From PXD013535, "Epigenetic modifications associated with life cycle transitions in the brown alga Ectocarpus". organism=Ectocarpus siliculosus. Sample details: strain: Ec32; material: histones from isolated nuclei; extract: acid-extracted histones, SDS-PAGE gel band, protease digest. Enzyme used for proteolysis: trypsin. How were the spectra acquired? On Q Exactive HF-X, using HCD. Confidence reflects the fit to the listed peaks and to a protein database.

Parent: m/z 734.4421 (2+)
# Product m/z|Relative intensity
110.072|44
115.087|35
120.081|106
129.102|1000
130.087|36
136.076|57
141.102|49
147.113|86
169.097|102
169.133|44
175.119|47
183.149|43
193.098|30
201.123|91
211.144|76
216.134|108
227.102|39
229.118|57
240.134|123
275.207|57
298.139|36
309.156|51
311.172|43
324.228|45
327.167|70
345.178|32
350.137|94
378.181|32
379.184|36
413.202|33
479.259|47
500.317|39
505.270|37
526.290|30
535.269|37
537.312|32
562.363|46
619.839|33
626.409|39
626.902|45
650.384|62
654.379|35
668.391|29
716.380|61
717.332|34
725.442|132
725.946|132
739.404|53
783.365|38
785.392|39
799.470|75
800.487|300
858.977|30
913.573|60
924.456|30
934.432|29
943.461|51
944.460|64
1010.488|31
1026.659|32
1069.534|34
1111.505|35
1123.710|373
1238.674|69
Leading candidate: ESKPIIPESVLKK 99%
PTMs: none | Formula: C67H118N16O20 | Monoisotopic mass: 1466.8708 Da | Mass error: -0.8 ppm | Cleavages seen: 7 of 12 | Protein match: 60S ribosomal protein L7 (Esi_0103_0025, D8LCF0) | Residues: 8-20 | Measured neutral mass: 1466.870 Da | Order not shown by the fragments: E1-S2, P7-L11
Ion assignments: y1-H2O = 129.10, y1-NH3 = 130.09, y1 = 147.11, y2 = 275.21, internal PII = 324.23, b3-H2O = 327.17, b3 = 345.18, internal PESV = 413.20, internal PESVL = 526.29, y10^2 = 562.36, y11^2 = 626.41, b6-H2O = 650.38, internal PESVLK = 654.38, b6 = 668.39, parent-H2O^2 = 725.44, parent-H2O^2+i = 725.95, y7 = 800.49, y8 = 913.57, y9 = 1026.66, y10 = 1123.71